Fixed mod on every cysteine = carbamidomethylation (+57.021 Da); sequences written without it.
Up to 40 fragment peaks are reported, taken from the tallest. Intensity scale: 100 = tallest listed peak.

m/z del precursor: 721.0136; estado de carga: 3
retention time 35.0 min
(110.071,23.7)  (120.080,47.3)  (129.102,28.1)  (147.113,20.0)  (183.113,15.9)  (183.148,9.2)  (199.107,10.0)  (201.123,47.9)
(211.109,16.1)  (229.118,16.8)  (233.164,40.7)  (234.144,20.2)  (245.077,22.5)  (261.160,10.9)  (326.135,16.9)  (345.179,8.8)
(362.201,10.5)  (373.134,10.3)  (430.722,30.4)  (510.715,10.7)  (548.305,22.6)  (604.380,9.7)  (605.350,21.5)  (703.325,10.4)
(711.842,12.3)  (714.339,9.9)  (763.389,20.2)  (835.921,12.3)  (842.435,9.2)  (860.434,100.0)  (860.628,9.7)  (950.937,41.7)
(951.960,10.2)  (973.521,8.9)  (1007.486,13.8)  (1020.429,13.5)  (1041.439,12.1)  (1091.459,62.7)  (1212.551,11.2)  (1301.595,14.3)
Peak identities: 147.113 [y1 +K] | 763.389 [y6] | 860.434 [y7 +P] | 430.722 [y7++] | 973.521 [y8 +L] | 835.921 [y14++] | 950.937 [y16++ +DD] | 1007.486 [y17++ +L] | 261.160 [b2 +FL] | 1020.429 [b8] | 510.715 [b8++] | 1091.459 [b9 +A] | 1301.595 [b11 +PL] | 129.102 [y1-H2O] | 842.435 [y7-H2O] | 233.164 [a2] | 199.107 [int PT] | 201.123 [int LD-CO] | 229.118 [int LD] | 245.077 [int DE] | 120.080 [imm F]
Sequences that fit:
  FLDDEREDAPLPTEEEKK (prob. 0.99)
PTMs: none
Elemental formula: C93H145N23O36
Error: -1.5 ppm
Explained intensity: 69%
Organism: Mus musculus

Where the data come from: Species in the dataset: Homo sapiens and Mus musculus. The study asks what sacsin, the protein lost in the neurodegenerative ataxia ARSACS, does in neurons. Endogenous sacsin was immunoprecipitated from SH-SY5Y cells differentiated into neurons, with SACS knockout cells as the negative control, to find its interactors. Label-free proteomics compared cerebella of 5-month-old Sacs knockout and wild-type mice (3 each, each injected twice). Sample conditions: strain: C57BL/6; material: cerebellum; genotype: Sacs knockout; extract: whole tissue lysate (8 M urea); method: Orbitrap Exploris 480. Digestion protease: trypsin. Peptides were fragmented with HCD.